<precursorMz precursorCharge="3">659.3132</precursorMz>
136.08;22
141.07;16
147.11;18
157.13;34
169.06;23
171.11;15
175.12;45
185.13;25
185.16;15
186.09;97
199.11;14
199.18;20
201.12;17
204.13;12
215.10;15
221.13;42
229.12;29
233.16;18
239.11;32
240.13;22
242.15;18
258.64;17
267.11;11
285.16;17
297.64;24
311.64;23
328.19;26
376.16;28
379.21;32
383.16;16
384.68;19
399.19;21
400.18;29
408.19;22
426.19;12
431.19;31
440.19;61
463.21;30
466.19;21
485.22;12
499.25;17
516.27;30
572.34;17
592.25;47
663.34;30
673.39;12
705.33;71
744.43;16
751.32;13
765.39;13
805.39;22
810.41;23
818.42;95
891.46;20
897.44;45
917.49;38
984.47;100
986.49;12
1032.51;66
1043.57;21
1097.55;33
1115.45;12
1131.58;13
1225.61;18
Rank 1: HTM[Oxidation]VHEQISSFFHGFR
Assignment confidence: 99%
Mods: oxidation on M3 | Monoisotopic mass: 1974.9159 Da | Precursor mass error: +0.9 ppm | Bond coverage: 12 of 15 | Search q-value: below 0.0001 | Organism: Aliivibrio salmonicida | Observed mass: 1974.918 Da | Order not fixed by the main ion series: H1-T2, M3-V4, G14-F15
Peak assignments:
* 175.12 = y1
* 379.21 = y3
* 516.27 = y4
* 258.64 = y4²⁺
* 663.34 = y5
* 810.41 = y6
* 897.44 = y7
* 984.47 = y8
* 1097.55 = y9
* 1225.61 = y10
* 239.11 = b2
* 485.22 = b4
* 311.64 = b5²⁺
* 751.32 = b6
* 376.16 = b6²⁺
* 440.19 = b7²⁺
* 431.19 = b7-H2O²⁺

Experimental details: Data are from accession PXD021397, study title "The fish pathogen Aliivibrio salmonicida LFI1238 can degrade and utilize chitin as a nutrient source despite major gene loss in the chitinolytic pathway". Organism of origin: Aliivibrio salmonicida LFI1238. Sample details: strain: LFI1238; medium: minimal medium with 1% beta-chitin as sole carbon source; time: mid-exponential phase. The digest was prepared with trypsin. Run on Q Exactive, fragmented with HCD.